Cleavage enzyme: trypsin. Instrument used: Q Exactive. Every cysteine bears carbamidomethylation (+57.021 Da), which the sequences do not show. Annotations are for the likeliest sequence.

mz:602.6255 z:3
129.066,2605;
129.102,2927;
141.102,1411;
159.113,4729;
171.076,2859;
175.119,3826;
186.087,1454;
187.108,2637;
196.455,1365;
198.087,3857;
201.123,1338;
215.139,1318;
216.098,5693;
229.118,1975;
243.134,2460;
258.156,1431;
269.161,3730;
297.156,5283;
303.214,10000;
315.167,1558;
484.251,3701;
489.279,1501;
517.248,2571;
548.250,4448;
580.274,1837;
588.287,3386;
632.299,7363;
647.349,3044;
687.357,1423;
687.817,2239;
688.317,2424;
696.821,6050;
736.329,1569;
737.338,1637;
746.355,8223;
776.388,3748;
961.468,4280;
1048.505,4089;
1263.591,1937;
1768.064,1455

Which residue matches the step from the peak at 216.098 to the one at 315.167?
With a residue mass of 99.068, valine (V) matches the gap of 99.069.

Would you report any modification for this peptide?
No modification to report.

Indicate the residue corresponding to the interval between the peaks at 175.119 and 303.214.
The gap is 128.095, which matches lysine (K), residue mass 128.095.

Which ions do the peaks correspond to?
129.066 (b2), 159.113 (internal SV-CO), 175.119 (y1), 186.087 (internal GQ), 187.108 (internal SV), 198.087 (b3-H2O), 201.123 (internal VE-CO), 216.098 (b3), 229.118 (internal VE), 297.156 (b4-H2O), 303.214 (y2), 315.167 (b4), 489.279 (y4), 580.274 (y11-NH3++), 632.299 (y12++), 647.349 (y6), 687.817 (y13-H2O++), 688.317 (y13-H2O++ isotope), 696.821 (y13++), 746.355 (y14++), 776.388 (y7), 961.468 (y9), 1048.505 (y10), 1263.591 (y12)

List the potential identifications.
GASVVESQSGQESAADKR (very high, 99%)

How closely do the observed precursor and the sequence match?
By calculation the m/z is 602.6257, which means an error of -0.3 ppm.